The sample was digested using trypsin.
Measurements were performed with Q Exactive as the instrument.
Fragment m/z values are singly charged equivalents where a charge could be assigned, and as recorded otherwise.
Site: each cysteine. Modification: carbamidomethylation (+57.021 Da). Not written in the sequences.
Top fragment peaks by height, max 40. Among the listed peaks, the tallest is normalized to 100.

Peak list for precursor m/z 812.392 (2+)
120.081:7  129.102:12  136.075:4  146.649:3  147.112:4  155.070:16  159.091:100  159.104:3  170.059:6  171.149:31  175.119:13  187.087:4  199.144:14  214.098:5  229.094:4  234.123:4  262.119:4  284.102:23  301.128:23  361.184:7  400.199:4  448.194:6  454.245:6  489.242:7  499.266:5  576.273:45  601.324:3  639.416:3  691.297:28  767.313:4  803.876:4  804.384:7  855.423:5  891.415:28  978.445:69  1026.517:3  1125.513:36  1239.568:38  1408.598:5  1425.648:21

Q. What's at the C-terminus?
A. Arginine, i.e. R.

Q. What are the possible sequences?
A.
1. VVWNFSSLDSGAGER (0.99)

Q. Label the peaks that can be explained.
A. 175.119 -> y1; 361.184 -> y3; 489.242 -> y5; 576.273 -> y6; 691.297 -> y7; 804.384 -> y8; 891.415 -> y9; 978.445 -> y10; 1125.513 -> y11; 1239.568 -> y12; 1425.648 -> y13; 199.144 -> b2; 499.266 -> b4; 1408.598 -> y13-NH3; 171.149 -> a2; 803.876 -> parent-NH3 2+; 234.123 -> int. NF-CO; 262.119 -> int. NF; 301.128 -> int. WN; 400.199 -> int. VWN; 448.194 -> int. WNF; 120.081 -> imm F; 159.091 -> imm W